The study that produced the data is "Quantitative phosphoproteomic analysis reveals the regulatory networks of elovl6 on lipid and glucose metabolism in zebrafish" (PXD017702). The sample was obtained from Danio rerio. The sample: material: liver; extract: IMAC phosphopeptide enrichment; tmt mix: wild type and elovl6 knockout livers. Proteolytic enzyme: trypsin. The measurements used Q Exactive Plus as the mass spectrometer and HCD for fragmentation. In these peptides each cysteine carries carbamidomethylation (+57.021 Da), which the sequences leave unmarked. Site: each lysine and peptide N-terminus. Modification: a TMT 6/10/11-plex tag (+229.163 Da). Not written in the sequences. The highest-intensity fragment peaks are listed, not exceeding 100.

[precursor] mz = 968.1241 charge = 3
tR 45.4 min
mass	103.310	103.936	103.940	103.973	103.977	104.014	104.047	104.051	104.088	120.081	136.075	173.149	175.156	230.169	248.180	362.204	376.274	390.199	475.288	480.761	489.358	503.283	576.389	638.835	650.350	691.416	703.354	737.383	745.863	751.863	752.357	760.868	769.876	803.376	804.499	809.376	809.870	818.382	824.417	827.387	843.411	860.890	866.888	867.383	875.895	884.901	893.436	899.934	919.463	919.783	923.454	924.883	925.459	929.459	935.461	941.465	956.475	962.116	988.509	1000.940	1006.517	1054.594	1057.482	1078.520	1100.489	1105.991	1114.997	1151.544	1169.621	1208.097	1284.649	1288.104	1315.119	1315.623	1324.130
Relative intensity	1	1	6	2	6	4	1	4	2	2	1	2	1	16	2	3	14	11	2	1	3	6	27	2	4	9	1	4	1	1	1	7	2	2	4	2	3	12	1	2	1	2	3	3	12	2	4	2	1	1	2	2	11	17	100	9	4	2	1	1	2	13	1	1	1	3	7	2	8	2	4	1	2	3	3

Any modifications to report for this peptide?
Yes, specifically phosphorylation on S6.

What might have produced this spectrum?
- CIFSSS[+79.9663]INREDDDSYIDSLK, 0.90
- CIFSS[+79.9663]SINREDDDSYIDSLK, 0.05
The peaks do not settle the modification site.

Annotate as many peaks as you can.
y1	376.274
y2	489.358
y3	576.389
y4	691.416
y5	804.499
y7	1054.594
y8	1169.621
y9	1284.649
y13++	899.934
y14++	956.475
b1	390.199
b2	503.283
b3	650.350
b4	737.383
b5	824.417
b13++	924.883
y18-H3PO4++	1151.544
y19-H3PO4++	1208.097
b6-H3PO4	893.436
b7-H3PO4	1006.517
b9-H3PO4++	638.835
b10-H3PO4++	703.354
b11-H3PO4++	760.868
b12-H3PO4++	818.382
b13-H3PO4++	875.895
b15-H3PO4++	1000.940
b16-H3PO4++	1057.482
b17-H3PO4++	1114.997
a1	362.204
a2	475.288
precursor-H3PO4+++	935.461
precursor-H2O+++	962.116
immonium F	120.081
immonium Y	136.075
intact tag	230.169